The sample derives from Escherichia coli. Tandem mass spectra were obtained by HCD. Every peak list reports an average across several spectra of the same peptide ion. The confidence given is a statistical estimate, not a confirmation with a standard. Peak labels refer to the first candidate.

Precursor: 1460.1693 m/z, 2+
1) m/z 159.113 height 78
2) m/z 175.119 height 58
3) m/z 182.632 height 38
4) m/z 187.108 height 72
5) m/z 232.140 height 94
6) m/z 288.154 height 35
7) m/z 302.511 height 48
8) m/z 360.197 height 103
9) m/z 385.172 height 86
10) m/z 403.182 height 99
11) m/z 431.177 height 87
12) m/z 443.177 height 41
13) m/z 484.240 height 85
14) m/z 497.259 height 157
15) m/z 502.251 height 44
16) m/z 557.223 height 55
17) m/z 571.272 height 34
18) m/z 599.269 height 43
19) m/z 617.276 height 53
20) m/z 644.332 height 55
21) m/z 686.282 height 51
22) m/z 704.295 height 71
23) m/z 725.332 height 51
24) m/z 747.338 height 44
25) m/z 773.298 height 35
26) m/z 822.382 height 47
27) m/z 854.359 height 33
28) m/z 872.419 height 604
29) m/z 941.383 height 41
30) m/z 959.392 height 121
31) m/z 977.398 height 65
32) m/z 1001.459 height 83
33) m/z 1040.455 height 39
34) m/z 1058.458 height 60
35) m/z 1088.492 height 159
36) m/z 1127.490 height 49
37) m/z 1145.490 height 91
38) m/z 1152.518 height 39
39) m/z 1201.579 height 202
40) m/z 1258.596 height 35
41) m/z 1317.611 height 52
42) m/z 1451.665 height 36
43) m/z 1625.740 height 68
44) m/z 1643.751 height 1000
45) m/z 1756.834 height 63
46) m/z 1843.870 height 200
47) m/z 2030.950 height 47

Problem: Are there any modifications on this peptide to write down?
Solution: The answer is no.

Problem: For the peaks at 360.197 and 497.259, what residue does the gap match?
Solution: The step is 137.062; histidine (H) has residue mass 137.059 and matches it.

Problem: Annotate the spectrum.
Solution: 175.12: y1, 232.14: y2, 360.20: y3, 497.26: y4, 644.33: y5, 872.42: y7, 1001.46: y8, 1088.49: y9, 1201.58: y10, 1643.75: y14, 822.38: y14²⁺, 1756.83: y15, 1843.87: y16, 187.11: b2, 288.15: b3, 403.18: b4, 502.25: b5, 617.28: b6, 977.40: b10, 1625.74: y14-H2O, 385.17: b4-H2O, 484.24: b5-H2O, 599.27: b6-H2O, 959.39: b10-H2O, 1058.46: b11-H2O, 1145.49: b12-H2O, 1258.60: b13-H2O, 159.11: a2, 1451.67: p-NH3²⁺, 431.18: TDVD internal, 443.18: PTED internal

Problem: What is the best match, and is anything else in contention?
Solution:
* SVTDVDSGESVSIPTEDISEPMFHQGR 99%

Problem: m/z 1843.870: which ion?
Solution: The peak at m/z 1843.870 is assigned to y16, which represents the last 16 residues (SIPTEDISEPMFHQGR), charge 1+.

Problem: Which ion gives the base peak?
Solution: The ion at m/z 1643.751 is y14, corresponding to the last 14 residues (PTEDISEPMFHQGR), charge 1+.